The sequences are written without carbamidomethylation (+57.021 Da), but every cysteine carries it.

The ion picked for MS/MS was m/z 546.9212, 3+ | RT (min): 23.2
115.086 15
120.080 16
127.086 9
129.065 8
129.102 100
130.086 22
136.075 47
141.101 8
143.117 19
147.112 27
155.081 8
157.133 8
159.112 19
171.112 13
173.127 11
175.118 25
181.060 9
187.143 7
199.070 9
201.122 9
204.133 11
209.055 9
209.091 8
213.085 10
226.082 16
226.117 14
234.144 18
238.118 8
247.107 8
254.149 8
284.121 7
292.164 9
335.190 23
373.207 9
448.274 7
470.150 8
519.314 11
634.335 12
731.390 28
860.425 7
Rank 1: ENEDYKEPDALTSK
Confidence: confident, 99%
PTMs: none
Formula: C69H107N17O29
Calculated mass: 1637.7421 Da
Error: -0.2 ppm
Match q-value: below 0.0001
Organism: Phaeodactylum tricornutum
Labelled peaks: {"147.11": "y1", "234.14": "y2", "335.19": "y3", "448.27": "y4", "519.31": "y5", "634.34": "y6", "731.39": "y7", "860.43": "y8", "129.10": "y1-H2O", "130.09": "y1-NH3", "226.08": "b2-H2O", "470.15": "b4-H2O", "284.12": "internal PDA", "373.21": "internal ALTS", "136.08": "imm. Y"}

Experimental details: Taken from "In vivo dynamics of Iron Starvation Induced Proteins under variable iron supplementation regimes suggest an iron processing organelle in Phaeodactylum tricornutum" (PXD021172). Organism of origin: Phaeodactylum tricornutum. Sample details: material: cells. Protease used: trypsin. Which instrument? Q Exactive Plus.